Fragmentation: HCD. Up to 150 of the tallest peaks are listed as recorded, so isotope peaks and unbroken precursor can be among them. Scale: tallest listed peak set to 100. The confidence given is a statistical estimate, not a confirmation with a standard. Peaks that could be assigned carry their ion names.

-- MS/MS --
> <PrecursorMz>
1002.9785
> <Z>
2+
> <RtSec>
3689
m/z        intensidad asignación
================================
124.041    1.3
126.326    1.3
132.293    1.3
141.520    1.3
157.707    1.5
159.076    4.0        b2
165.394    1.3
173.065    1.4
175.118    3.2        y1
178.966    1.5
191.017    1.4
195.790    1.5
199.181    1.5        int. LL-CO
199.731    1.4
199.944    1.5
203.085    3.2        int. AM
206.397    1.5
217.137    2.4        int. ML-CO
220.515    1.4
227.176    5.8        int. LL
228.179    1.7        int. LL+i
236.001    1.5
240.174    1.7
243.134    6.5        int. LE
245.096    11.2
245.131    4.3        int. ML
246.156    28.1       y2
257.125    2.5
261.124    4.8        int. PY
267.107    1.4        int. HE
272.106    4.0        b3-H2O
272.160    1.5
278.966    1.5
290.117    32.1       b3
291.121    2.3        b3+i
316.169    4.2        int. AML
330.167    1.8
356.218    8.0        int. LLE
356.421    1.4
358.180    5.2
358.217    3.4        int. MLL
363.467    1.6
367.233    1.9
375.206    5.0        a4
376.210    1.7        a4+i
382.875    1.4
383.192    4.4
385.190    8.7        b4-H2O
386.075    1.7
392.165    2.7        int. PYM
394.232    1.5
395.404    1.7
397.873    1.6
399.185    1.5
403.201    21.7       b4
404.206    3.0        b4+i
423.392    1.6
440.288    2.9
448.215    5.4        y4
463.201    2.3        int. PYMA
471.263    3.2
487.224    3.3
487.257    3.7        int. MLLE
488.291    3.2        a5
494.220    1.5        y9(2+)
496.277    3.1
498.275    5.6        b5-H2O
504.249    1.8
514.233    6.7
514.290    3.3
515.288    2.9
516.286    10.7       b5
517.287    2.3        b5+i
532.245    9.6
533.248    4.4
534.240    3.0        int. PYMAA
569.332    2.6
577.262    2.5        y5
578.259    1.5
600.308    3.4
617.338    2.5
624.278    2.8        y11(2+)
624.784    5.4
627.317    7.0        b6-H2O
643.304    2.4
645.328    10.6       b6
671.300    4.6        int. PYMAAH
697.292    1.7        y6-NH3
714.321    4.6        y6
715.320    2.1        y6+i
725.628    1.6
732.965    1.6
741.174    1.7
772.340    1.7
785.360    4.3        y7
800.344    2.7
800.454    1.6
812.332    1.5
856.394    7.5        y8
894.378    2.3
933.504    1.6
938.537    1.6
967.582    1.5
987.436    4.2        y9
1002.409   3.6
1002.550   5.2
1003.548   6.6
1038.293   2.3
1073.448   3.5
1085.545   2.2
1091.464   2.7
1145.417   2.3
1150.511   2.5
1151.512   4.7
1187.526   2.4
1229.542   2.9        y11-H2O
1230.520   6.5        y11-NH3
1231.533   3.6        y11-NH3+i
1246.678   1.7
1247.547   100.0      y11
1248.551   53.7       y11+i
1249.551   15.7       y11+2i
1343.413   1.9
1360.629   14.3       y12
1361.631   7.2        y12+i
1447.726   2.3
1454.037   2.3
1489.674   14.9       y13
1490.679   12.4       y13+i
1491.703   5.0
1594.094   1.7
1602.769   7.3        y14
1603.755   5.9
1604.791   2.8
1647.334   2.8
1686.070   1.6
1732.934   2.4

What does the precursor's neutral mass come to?
(m/z − 1.00728) × 2 = 2003.942 Da.

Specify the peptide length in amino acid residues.
18 residues.

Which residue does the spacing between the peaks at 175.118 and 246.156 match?
A difference of 71.038 is observed; it matches alanine (A), residue mass 71.037.

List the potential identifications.
- SAMLLEIPYMAAHESDAR - 99%